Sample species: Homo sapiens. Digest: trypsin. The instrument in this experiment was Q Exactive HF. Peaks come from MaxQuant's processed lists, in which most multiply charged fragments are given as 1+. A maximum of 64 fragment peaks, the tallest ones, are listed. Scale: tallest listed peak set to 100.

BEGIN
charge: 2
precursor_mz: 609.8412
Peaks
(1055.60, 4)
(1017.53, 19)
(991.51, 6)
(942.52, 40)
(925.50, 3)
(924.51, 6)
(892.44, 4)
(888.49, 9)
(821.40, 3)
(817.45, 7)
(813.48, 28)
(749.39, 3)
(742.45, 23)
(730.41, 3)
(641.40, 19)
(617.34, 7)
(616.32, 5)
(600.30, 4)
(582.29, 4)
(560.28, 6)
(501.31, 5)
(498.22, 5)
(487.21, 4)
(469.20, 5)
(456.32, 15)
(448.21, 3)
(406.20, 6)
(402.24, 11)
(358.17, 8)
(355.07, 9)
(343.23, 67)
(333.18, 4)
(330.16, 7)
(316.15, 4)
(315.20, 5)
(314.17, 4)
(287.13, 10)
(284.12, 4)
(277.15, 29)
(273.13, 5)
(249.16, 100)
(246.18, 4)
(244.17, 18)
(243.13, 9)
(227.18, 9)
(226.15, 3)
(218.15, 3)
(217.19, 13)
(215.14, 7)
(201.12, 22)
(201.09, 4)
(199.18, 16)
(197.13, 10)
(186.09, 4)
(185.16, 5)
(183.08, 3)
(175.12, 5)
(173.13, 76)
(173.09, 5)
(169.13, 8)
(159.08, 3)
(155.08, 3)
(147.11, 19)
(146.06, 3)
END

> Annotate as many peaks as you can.
147.11 = y1 | 246.18 = y2 | 343.23 = y3 | 456.32 = y4 | 641.40 = y6 | 742.45 = y7 | 813.48 = y8 | 942.52 = y9 | 1055.60 = y10 | 277.15 = b2 | 406.20 = b3 | 924.51 = y9-H2O | 925.50 = y9-NH3 | 560.28 = b5-H2O | 249.16 = a2 | 155.08 = int(AT-H2O) | 159.08 = int(TG) | 169.13 = int(PV-CO) | 173.09 = int(AT) | 183.08 = int(EA-H2O) | 186.09 = int(GQ) | 197.13 = int(PV) | 201.09 = int(EA) | 215.14 = int(LE-CO) | 243.13 = int(LE) | 287.13 = int(TGQ) | 314.17 = int(LEA) | 358.17 = int(ATGQ)

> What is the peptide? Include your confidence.
1. YLEATGQLPVK	0.99

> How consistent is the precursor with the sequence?
Error in ppm: +1.9 (calculated m/z 609.8401).

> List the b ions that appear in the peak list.
b2 and b3.

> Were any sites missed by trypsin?
None were missed.